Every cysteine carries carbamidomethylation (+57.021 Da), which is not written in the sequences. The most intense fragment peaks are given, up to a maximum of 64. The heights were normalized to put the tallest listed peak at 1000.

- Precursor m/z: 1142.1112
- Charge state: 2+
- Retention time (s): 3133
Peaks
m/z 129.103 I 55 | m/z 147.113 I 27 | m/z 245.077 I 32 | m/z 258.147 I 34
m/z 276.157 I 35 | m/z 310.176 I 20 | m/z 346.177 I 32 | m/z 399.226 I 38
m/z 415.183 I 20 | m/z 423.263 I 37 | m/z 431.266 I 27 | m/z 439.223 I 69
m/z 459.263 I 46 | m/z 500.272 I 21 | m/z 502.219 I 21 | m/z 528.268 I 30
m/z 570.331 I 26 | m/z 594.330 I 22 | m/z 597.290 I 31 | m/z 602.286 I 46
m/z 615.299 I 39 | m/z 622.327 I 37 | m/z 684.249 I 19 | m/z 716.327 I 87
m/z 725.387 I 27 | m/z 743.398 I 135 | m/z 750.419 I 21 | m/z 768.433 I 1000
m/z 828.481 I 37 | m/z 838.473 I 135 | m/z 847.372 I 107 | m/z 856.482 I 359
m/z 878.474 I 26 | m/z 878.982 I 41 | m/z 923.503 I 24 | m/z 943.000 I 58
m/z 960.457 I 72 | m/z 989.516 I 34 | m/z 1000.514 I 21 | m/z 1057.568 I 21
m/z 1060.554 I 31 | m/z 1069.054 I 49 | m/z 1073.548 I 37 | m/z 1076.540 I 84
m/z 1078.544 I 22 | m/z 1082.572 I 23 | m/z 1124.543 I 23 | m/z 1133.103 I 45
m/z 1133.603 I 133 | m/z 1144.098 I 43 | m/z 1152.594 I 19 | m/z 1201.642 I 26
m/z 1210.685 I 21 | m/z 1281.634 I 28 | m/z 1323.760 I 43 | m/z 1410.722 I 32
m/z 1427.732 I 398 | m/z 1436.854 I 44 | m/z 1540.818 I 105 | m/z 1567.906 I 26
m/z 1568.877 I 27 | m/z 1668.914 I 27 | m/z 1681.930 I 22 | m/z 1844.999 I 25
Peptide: LGLDESKLPEKIIMNYYEK, probability 99%
Modifications: none | Elemental formula: C104H167N23O32S | Precursor mass error: +9.2 ppm | Cleavages seen: 15 of 18 | Source protein: Probable methyltransferase-like protein 25 (METTL25, Q8N6Q8) | Position in protein: 518-536 | Neutral mass: 2282.208 Da | Order not shown by the fragments: L1-L3, P9-E10
Ions assigned:
129.10  y1-H2O
147.11  y1
245.08  internal DE
258.15  y2-H2O
276.16  y2
399.23  b4
415.18  internal GLDE
439.22  y3
500.27  a5
528.27  b5
597.29  b6-H2O
602.29  y4
615.30  b6
716.33  y5
725.39  b7-H2O
743.40  b7
838.47  b8-H2O
847.37  y6
856.48  b8
878.47  y14++
878.98  y14++ 13C
943.00  y15++
960.46  y7
1000.51  y16++
1069.05  b18++
1073.55  y8
1082.57  b10
1133.10  prec-H2O++
1133.60  prec-NH3++
1201.64  y9
1210.69  b11
1323.76  b12
1410.72  y11-NH3
1427.73  y11
1436.85  b13
1540.82  y12
1668.91  y13
1681.93  b15
1845.00  b16

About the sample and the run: The sample analysed here came from Homo sapiens. The protease here was trypsin. The technique used to fragment the peptides was HCD.